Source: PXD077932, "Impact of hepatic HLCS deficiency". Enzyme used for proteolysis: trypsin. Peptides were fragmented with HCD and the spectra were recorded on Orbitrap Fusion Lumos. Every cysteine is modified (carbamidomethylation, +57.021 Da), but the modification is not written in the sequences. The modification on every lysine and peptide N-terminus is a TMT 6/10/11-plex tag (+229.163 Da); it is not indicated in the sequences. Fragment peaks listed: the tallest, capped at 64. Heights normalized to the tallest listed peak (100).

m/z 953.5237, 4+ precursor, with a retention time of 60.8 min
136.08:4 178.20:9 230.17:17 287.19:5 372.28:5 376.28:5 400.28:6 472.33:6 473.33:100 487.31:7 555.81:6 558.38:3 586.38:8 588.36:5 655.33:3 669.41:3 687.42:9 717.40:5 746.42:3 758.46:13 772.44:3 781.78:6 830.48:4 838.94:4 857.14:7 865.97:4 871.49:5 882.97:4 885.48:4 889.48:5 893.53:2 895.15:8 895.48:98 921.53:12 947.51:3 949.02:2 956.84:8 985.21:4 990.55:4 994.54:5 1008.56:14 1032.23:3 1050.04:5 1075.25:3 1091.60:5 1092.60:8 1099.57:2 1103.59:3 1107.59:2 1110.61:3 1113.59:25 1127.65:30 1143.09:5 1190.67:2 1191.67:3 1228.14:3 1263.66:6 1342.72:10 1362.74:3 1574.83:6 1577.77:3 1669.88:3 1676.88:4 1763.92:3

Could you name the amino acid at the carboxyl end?
It is lysine (K).

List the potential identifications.
GISVTAYSPLGSPDRPSAKPEDPSLLEDPK
How sure: 99%

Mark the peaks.
Imm-Y at 136.08, intact tag at 230.17, b1 at 287.19, a2 at 372.28, y1 at 376.28, b2 at 400.28, y2 at 473.33, b3 at 487.31, a4 at 558.38, b4 at 586.38, y3 at 588.36, internal-PSLLED at 655.33, b5-H2O at 669.41, b5 at 687.42, y4 at 717.40, y16^3+ at 746.42, b6 at 758.46, b19^3+ at 781.78, y5 at 830.48, b21^3+ at 857.14, b15^2+ at 865.97, a7 at 893.53, b22^3+ at 895.48, b7 at 921.53, b24^3+ at 956.84, b8-H2O at 990.55, b25^3+ at 994.54, b8 at 1008.56, b26^3+ at 1032.23, b27^3+ at 1075.25, b28^3+ at 1113.59, y8 at 1127.65, b22^2+ at 1342.72, b12 at 1362.74, b14 at 1574.83, b28^2+ at 1669.88

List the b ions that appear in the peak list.
b1, b2, b3, b4, b5, b6, b7, b8, b12, b14, b15, b19, b21, b22, b24, b25, b26, b27 and b28.

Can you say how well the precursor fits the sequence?
The calculated m/z equals 953.5238; accordingly, the error equals -0.1 ppm.